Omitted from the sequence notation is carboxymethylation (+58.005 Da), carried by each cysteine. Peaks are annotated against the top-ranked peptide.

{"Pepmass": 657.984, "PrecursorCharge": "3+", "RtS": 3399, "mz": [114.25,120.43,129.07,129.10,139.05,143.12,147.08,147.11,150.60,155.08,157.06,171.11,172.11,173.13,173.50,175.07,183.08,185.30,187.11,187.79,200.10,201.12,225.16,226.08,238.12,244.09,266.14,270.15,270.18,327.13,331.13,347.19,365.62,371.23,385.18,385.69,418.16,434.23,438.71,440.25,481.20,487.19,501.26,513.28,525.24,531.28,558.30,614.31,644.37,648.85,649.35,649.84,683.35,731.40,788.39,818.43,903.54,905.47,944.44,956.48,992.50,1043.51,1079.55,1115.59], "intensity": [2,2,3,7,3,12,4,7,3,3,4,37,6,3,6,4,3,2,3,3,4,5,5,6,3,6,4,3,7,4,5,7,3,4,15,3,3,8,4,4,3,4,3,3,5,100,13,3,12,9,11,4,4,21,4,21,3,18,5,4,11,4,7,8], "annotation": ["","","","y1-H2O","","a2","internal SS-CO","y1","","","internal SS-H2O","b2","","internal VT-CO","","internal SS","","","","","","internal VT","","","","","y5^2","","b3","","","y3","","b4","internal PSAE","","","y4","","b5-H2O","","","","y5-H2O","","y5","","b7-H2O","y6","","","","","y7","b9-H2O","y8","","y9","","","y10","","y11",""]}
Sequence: VAVTSSSSSSSSSSSIPSAEK (very strong, 99%)
Modifications: none
Theoretical neutral mass: 1970.9280 Da
Intensity explained: 66%
Backbone bonds with an ion: 13 of 20
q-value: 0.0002
Protein match: Myosin phosphatase Rho-interacting protein (MPRIP, Q6WCQ1)
Residues: 175-195
Observed mass: 1970.930 Da
Residues whose order the peaks leave open: V1-A2, A19-E20

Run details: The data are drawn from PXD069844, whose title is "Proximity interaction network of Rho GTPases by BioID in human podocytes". Sample origin: Homo sapiens. Sample conditions: material: immortalized podocytes, streptavidin pulldown; treatment: BioID bait Rac1; genotype: wild type. Enzyme: trypsin. These spectra were measured on Orbitrap Fusion.